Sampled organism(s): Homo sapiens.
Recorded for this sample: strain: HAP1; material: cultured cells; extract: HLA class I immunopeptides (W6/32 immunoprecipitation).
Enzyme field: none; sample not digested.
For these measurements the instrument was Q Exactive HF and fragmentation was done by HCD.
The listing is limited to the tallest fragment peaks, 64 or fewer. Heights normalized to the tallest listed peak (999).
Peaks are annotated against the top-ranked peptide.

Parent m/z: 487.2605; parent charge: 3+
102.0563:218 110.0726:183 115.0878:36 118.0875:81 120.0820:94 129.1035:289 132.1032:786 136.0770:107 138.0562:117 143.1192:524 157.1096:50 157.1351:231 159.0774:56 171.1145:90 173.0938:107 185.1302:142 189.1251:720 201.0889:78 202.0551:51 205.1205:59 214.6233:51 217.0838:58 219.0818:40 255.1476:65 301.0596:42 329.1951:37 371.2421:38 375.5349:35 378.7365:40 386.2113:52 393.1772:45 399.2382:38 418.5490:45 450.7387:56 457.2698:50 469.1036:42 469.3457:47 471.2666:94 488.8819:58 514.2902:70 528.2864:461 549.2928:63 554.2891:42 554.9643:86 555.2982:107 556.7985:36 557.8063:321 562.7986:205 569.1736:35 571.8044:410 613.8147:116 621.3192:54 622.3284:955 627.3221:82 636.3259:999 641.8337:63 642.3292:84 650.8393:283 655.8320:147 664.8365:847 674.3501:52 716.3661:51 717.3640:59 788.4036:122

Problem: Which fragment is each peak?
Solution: 132.10 -> y1, 189.13 -> y2, 399.24 -> b3, 528.29 -> b4, 386.21 -> b6++, 471.27 -> b8++, 571.80 -> b10++, 636.33 -> b11++, 664.84 -> b12++, 171.11 -> y2-H2O, 562.80 -> b10-H2O++, 627.32 -> b11-H2O++, 655.83 -> b12-H2O++, 371.24 -> a3, 217.08 -> int ES, 102.06 -> imm E

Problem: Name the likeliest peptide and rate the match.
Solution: {"REIESRGLNSEGL": 0.99}

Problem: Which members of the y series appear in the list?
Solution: y1 and y2.

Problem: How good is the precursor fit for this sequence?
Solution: The deviation from the calculated m/z of 487.2548 is +11.6 ppm.

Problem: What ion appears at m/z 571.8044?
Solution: m/z 571.8044 = b10++; the first 10 residues (REIESRGLNS), charge 2+.